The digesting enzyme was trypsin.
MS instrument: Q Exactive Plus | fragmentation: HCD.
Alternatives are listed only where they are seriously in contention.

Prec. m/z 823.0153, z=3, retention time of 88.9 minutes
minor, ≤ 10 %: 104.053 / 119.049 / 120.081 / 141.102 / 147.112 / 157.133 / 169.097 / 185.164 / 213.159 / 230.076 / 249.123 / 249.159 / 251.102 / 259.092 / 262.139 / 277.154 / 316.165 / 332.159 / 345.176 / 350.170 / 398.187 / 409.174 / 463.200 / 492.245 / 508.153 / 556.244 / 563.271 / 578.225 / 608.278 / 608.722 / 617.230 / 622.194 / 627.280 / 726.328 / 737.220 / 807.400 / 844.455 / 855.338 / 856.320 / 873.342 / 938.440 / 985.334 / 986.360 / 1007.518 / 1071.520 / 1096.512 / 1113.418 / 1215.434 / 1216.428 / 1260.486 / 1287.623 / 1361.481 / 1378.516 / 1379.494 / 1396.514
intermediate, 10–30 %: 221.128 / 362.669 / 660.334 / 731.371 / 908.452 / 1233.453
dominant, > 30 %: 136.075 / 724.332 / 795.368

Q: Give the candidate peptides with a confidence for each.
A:
* TFTFDNM[Oxidation]MNDYYIAPAFM[Oxidation]DK [confident]

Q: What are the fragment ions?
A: immonium Y (136.075); y6 (724.332); y7 (795.368); y6++ (362.669); a2 (221.128); y8 (908.452); b10 (1233.453); y7-CH4SO (731.371); b2 (249.123); y4 (556.244); immonium F (120.081); y9 (1071.520); internal YI-CO (249.159); y5 (627.280); y8-CH4SO (844.455); y3 (409.174); b11 (1396.514); internal AP (169.097); internal PAFM[Oxidation]D (578.225); y4-CH4SO (492.245); b11-NH3 (1379.494); y7++ (398.187); internal YI (277.154); b3 (350.170); y9-CH4SO (1007.518); b7 (873.342); b11-H2O (1378.516); internal AP-CO (141.102); y3-CH4SO (345.176); b10-NH3 (1216.428); internal DN (230.076); internal PAFM[Oxidation] (463.200); immonium M (104.053); b7-H2O (855.338); b3-H2O (332.159); internal DNM[Oxidation]M (508.153); b10-H2O (1215.434); y2 (262.139); b7-NH3 (856.320); internal PAF (316.165); y1 (147.112)
Probably co-isolated: HDGQAVTC[Carbamidomethyl]EDFLSAMFDANNVK (3+), giving b6 (608.278); y6 (660.334); y7 (807.400); y8 (938.440); y10 (1096.512); b10 (1113.418); b11 (1260.486)